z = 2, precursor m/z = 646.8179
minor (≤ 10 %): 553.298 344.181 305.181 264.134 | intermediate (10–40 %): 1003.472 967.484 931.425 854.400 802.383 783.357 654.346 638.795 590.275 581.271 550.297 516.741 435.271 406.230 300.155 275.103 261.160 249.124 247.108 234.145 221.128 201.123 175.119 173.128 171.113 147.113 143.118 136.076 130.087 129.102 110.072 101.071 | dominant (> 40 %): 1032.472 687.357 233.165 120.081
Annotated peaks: imm. H (110.072); imm. F (120.081); y1 (175.119); FT-CO internal (221.128); a2 (233.165); FT internal (249.124); b2 (261.160); y5²⁺ (344.181); y3 (435.271); y8²⁺ (516.741); y4 (550.297); y9-H2O²⁺ (581.271); y9²⁺ (590.275); y5 (687.357); y6 (802.383); y7 (931.425); y8 (1032.472)
Top candidate: IFTEDHDLFR (confidence 99%)
Theoretical neutral mass: 1291.6197 Da
Mass error: +1.2 ppm
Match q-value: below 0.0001
Source protein: Long-chain specific acyl-CoA dehydrogenase, mitochondrial (acadl, A0A8C4IX49)
Protein positions: 86-95
Species: Dicentrarchus labrax
Measured neutral mass: 1291.621 Da

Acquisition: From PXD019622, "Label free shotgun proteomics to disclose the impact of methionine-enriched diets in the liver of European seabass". Sample: Dicentrarchus labrax. Sample conditions: material: liver; time: 85 days of feeding. The proteins were cleaved with trypsin. Acquisition was done on Q Exactive.